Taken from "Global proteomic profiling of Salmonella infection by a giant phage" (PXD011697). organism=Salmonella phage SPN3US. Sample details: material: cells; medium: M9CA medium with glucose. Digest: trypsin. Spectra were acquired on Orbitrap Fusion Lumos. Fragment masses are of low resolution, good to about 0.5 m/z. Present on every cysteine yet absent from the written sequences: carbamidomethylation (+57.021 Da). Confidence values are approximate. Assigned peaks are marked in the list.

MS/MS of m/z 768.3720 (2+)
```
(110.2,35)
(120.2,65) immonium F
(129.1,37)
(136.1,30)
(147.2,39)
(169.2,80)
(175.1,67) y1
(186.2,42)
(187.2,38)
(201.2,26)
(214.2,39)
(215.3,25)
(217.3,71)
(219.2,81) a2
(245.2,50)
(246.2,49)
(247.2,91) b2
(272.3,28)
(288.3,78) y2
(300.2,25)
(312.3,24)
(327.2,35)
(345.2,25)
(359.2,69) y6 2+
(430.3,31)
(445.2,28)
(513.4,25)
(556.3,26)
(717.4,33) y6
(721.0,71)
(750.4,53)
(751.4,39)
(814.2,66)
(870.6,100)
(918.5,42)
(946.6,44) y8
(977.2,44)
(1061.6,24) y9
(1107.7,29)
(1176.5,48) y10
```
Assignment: VFLDDTQNEADIR (prob. 99%)
Modified residues: none | Molecular formula: C65H102N18O25 | Monoisotopic mass: 1534.7264 Da | Share of listed intensity explained: 32% | Measured neutral mass: 1534.729 Da | Stretches of unproven order: V1-F2, T6-Q7, N8-D11